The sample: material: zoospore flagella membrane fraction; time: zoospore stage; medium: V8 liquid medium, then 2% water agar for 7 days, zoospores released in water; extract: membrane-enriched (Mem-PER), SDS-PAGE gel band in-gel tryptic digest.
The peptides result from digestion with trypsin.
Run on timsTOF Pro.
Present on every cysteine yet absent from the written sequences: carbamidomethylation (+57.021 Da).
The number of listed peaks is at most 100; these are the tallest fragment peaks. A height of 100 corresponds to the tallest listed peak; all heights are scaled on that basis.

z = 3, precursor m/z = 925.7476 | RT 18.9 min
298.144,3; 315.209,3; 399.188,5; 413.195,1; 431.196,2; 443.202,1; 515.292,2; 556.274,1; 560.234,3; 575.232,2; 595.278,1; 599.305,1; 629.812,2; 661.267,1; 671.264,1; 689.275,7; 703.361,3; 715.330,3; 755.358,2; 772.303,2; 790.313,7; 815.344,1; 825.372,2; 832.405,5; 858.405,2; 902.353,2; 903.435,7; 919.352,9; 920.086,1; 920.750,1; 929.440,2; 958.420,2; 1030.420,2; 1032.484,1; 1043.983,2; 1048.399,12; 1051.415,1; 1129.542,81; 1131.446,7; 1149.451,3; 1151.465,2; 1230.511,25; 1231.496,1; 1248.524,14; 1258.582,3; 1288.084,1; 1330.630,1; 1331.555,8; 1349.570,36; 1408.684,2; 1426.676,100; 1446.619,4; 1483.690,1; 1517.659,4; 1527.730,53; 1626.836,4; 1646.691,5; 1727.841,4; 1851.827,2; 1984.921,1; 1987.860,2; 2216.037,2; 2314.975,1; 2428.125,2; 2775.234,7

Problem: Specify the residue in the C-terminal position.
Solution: Lysine [K].

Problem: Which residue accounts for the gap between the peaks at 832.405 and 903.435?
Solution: Taking the difference yields 71.030, in agreement with alanine (A), residue mass 71.037.

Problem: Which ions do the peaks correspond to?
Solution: 515.292 = y_5; 703.361 = y_7; 832.405 = y_8; 903.435 = y_9; 1032.484 = y_10; 1129.542 = y_11; 1258.582 = y_12; 1426.676 = y_14; 1527.730 = y_15; 1727.841 = y_17; 1043.983 = y_20++; 2216.037 = y_21; 1288.084 = y_24++; 689.275 = b_6; 790.313 = b_7; 919.352 = b_8; 1048.399 = b_9; 1149.451 = b_10; 1248.524 = b_11; 1349.570 = b_12; 1446.619 = b_13; 1517.659 = b_14; 1646.691 = b_15; 556.274 = y_11-H2O++; 1408.684 = y_14-H2O; 755.358 = y_15-H2O++; 2428.125 = y_23-H2O; 671.264 = b_6-H2O; 772.303 = b_7-H2O; 1131.446 = b_10-H2O; 1230.511 = b_11-H2O; 1331.555 = b_12-H2O; 661.267 = a_6; 920.086 = precursor-NH3+++; 2775.234 = precursor; 399.188 = int(TPAE); 595.278 = int(PAEPEA)

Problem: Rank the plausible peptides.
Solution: AEETEETEETVTPAEPEAETSAEPAK (secure)

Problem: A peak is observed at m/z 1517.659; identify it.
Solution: The identity of the m/z 1517.659 peak is b_14: the first 14 residues (AEETEETEETVTPA), charge 1+.

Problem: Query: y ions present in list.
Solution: y5, y7, y8, y9, y10, y11, y12, y14, y15, y17, y20, y21 and y24.

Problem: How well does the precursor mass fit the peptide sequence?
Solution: m/z (calc) = 925.7453; error = +2.5 ppm.